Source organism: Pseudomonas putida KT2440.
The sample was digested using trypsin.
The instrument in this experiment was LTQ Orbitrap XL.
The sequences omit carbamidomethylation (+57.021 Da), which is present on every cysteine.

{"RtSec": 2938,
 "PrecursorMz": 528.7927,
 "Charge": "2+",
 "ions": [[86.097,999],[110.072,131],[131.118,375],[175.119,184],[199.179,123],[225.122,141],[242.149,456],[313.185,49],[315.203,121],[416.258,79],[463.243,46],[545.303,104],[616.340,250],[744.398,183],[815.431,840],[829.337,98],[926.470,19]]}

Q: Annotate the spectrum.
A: 175.119 y1; 416.258 y4; 545.303 y5; 616.340 y6; 744.398 y7; 815.431 y8; 242.149 b2; 313.185 b3; 926.470 y9-NH3; 463.243 y9-H2O 2+; 225.122 b2-NH3; 86.097 imm(L/I)

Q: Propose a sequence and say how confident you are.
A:
- LQAQAEAAVR (prob. 99%)

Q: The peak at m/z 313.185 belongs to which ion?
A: m/z 313.185 corresponds to b3, i.e. the first 3 residues (LQA), charge 1+.

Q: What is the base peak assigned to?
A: You are looking at imm(L/I) at m/z 86.097, which corresponds to the immonium ion of leucine or isoleucine.